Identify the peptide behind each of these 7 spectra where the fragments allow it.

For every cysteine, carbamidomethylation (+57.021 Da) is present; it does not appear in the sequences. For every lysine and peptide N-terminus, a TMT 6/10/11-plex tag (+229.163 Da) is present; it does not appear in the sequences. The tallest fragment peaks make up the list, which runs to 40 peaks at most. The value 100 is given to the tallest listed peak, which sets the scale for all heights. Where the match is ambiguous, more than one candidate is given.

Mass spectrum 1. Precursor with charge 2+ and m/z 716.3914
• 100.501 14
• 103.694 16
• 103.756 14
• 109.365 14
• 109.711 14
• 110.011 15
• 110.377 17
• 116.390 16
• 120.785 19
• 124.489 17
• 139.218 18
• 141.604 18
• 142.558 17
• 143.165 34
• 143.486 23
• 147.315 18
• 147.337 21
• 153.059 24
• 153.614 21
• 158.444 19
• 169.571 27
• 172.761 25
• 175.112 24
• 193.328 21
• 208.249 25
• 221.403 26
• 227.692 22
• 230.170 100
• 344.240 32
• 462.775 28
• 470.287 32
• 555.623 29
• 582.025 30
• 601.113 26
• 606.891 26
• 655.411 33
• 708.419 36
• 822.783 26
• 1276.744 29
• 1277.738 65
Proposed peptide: unknown

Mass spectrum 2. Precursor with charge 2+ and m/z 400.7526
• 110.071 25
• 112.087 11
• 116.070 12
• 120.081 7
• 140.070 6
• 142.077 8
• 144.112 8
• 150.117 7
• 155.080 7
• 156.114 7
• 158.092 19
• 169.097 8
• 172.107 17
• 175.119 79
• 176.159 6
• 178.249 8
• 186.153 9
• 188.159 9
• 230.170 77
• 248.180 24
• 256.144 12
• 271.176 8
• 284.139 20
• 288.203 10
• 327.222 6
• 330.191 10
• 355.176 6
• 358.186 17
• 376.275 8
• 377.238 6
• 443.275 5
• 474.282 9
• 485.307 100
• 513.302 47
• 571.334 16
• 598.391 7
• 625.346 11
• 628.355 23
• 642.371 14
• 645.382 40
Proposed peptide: unidentified

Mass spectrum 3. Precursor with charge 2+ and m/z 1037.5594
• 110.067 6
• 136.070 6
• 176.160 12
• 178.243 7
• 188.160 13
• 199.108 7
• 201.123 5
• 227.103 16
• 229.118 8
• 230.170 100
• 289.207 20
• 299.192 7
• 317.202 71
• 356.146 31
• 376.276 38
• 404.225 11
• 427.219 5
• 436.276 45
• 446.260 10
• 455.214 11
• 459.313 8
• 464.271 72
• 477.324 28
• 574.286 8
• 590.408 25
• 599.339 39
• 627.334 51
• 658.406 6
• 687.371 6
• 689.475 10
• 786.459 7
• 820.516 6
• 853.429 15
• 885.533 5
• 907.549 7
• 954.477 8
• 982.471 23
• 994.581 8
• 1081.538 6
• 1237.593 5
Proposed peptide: no peptide assigned

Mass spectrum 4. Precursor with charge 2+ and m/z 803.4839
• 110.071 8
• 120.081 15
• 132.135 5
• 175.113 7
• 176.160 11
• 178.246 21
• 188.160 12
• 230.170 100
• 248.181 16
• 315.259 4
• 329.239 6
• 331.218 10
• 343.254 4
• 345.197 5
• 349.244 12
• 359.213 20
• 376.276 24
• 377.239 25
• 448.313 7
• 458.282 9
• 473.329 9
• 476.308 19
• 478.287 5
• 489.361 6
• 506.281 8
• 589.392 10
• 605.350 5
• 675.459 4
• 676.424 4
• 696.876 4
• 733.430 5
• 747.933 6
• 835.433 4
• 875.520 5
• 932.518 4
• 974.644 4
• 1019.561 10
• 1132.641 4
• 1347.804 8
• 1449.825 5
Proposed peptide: EFPASAVSVLK (prob. 85%)
Protein: Golgi-associated kinase 1B (GASK1B, Q6UWH4)
Organism: Homo sapiens
Annotated peaks: 120.081 [immonium F] | 230.170 [tag ion] | 331.218 [a1+] | 359.213 [b1+] | 376.276 [y1+] | 478.287 [a2+] | 489.361 [y2+] | 506.281 [b2+] | 675.459 [y4+]

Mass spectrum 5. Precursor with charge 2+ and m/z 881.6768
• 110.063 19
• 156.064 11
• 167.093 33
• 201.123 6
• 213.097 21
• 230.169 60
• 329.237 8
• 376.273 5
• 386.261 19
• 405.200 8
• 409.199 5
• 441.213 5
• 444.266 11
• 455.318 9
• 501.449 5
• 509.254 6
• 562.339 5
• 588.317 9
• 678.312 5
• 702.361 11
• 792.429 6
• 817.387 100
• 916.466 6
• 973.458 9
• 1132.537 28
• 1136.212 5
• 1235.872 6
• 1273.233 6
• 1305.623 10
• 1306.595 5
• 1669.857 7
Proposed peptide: no reliable match

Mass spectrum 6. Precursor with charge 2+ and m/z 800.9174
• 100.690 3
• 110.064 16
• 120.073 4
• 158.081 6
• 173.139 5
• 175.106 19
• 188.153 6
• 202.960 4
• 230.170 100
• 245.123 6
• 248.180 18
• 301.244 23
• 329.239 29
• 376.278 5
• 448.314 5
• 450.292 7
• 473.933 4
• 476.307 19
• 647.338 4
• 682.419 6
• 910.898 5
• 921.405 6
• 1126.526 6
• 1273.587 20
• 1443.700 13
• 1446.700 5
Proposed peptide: no peptide assigned

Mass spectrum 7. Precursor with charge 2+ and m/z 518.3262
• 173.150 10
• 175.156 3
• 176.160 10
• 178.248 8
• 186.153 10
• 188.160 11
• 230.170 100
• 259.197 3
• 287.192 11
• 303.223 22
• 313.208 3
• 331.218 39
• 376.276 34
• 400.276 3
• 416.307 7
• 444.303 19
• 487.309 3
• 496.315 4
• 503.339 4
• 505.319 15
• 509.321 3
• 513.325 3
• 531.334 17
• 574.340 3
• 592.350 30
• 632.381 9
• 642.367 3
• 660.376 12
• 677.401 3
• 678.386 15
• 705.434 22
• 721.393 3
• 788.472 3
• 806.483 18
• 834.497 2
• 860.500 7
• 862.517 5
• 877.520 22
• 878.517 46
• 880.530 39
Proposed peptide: unidentified

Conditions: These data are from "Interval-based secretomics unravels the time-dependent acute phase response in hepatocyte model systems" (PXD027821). Sample origin: Homo sapiens. Protease used: trypsin. Source instrument: Q Exactive.